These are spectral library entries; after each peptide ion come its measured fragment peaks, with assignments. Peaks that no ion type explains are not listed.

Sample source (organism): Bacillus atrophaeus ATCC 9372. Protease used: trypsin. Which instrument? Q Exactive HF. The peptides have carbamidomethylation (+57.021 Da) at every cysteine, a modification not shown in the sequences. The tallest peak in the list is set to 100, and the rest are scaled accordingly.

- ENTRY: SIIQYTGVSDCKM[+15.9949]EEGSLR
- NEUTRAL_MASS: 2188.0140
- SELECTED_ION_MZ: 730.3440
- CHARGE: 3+
mass	height %	ion
173.128	100	a2
874.385	54	y15++
201.123	48	b2
242.150	41	IQ internal
792.855	34	y14++
929.905	31	y16-NH3++
842.389	24	y15-CH4SO++
742.323	20	y13++
664.282	20	y11++
938.417	19	y16++
1327.556	18	y11
432.252	17	y4
563.256	16	y9++
994.953	14	y17++
710.331	14	y13-CH4SO++
963.452	14	y17-CH4SO++ isotope
274.103	12	EGS internal
760.849	12	y14-CH4SO++
175.119	11	y1
837.372	11	y7
314.207	11	b3
713.818	10	y12++
962.956	10	y17-CH4SO++
1125.500	9	y9
773.377	9	y7-CH4SO
929.405	8	y16-H2O++
690.345	8	y6
906.412	8	y16-CH4SO++
865.376	8	y15-H2O++
256.092	7	EGS-H2O internal
1061.504	7	y9-CH4SO
561.292	7	y5
405.213	7	IQY internal
1263.562	7	y11-CH4SO
1240.532	6	y10
1584.674	6	y14
620.771	5	y10++
265.119	5	YT internal
442.259	4	b4
Match probability: 99%

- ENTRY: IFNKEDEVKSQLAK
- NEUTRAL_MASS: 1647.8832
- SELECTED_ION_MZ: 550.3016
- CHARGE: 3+
mass	height %	ion
129.102	100	y1-H2O
694.869	58	y12++
768.405	57	y13++
120.081	56	imm. F
233.164	56	a2
147.113	55	y1
130.086	37	y1-NH3
546.322	34	y5
637.851	28	y11++
674.416	28	y6
1146.597	23	y10
201.123	20	y2-NH3
686.352	17	y12-NH3++
261.159	16	b2
375.199	15	b3
258.144	15	KE internal
218.150	13	y2
216.096	11	SQ internal
313.188	10	QLA internal
Match probability: 99%